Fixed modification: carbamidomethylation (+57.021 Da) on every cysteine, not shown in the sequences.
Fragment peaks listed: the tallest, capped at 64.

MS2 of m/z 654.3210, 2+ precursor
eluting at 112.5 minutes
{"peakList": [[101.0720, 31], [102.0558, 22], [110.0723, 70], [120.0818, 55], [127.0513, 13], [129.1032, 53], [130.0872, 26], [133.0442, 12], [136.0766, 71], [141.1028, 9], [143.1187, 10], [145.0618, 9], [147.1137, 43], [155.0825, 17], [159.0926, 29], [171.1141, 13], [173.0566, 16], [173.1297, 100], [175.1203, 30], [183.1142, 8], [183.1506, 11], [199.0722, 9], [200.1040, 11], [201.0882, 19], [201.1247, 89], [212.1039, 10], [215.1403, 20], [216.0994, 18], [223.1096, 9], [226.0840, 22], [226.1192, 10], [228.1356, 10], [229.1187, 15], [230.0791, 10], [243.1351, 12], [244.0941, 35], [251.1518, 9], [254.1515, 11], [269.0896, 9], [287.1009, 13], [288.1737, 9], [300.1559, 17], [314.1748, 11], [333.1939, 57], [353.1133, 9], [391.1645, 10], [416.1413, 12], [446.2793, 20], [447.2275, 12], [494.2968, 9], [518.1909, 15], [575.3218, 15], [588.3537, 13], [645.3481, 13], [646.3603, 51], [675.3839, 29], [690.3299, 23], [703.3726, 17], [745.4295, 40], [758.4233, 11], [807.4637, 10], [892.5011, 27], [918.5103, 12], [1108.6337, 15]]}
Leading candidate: GDNEFVAEIWK
Match probability: 0.99
Modifications: none; Formula: C60H86N14O19; Mass error: +6.2 ppm; Protein's organism: Candida albicans
Assignments: y1+ +K at 147.1137 | y2+ +W at 333.1939 | y3+ +I at 446.2793 | y4+ +E at 575.3218 | y5+ +A at 646.3603 | y6+ +V at 745.4295 | y7+ +F at 892.5011 | b2+ +GD at 173.0566 | b3+ +N at 287.1009 | b4+ +E at 416.1413 | y1-H2O+ at 129.1032 | y1-NH3+ at 130.0872 | b3-H2O+ at 269.0896 | a2+ at 145.0618 | internal VAE at 300.1559 | internal AEI at 314.1748 | internal NEF at 391.1645 | internal EFVA at 447.2275 | imm(E) at 102.0558 | imm(F) at 120.0818 | imm(W) at 159.0926

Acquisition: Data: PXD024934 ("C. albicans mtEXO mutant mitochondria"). Taxon: Candida albicans. The study examines how loss of the main mitochondrial RNA-degrading complex (mtEXO) changes the mitochondrial proteome of Candida albicans. Proteins from mitochondria isolated from mutant and control strains were compared by LC-MS/MS. Enzyme used for proteolysis: trypsin. Precursors were fragmented using HCD; instrument: LTQ Orbitrap Elite.